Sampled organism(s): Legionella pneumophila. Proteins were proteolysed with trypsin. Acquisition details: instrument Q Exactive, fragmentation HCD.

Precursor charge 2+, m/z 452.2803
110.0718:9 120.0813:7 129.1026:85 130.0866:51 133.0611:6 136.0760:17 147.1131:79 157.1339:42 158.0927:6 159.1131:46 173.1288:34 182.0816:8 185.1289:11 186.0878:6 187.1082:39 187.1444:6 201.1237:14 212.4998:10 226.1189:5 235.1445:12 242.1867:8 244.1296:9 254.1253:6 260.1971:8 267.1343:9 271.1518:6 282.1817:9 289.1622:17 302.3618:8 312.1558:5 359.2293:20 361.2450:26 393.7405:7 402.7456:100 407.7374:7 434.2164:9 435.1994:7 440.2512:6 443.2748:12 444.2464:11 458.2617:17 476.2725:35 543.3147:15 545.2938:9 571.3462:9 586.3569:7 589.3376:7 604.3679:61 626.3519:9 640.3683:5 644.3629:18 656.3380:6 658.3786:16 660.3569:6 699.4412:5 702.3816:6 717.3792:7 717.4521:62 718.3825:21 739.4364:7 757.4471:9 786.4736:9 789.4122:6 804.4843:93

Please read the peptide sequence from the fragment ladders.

A precursor at m/z 452.2803 with charge 2+ means a neutral mass of 902.546 Da.

y series | from C-terminus | start H2O + H+ (19.018):
y1 147.1131: +128.0953 = K
y2 260.1971: +113.0840 = L/I
y3 361.2450: +101.0479 = T
y4 476.2725: +115.0275 = D
y5 604.3679: +128.0954 = K
y6 717.4521: +113.0842 = L/I
y7 804.4843: +87.0322 = S
The last y ion falls 99.07 short of MH+, which corresponds to V

b ladder from the N-terminus, baseline proton = 1.007:
b2 187.1082: +186.1009 = tentatively S + V, order unknown
b 543.3147: +356.2065 = a gap, left open
b 644.3629: +101.0482 = T
b 757.4471: +113.0842 = L/I
Between the last b ion and the whole peptide (MH+ - H2O): 128.10 = K

So the match is VSLKDTIK, and its mass works out to 902.544 Da. The steps do not tell L from I, so the letters chosen there are not shown by the ladders.

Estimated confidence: 99%
Fragment annotation: 129.1026 [y1-H2O] | 130.0866 [y1-NH3] | 147.1131 [y1] | 159.1131 [a2] | 173.1288 [SL-CO internal] | 187.1082 [b2] | 201.1237 [SL internal] | 242.1867 [y2-H2O] | 244.1296 [KD internal] | 260.1971 [y2] | 282.1817 [b3-H2O] | 359.2293 [y6^2+] | 361.2450 [y3] | 393.7405 [y7-H2O^2+] | 402.7456 [y7^2+] | 443.2748 [prec-H2O^2+] | 444.2464 [SLKD internal] | 458.2617 [y4-H2O] | 476.2725 [y4] | 543.3147 [b5] | 586.3569 [y5-H2O] | 604.3679 [y5] | 626.3519 [b6-H2O] | 644.3629 [b6] | 699.4412 [y6-H2O] | 717.4521 [y6] | 739.4364 [b7-H2O] | 757.4471 [b7] | 786.4736 [y7-H2O] | 804.4843 [y7]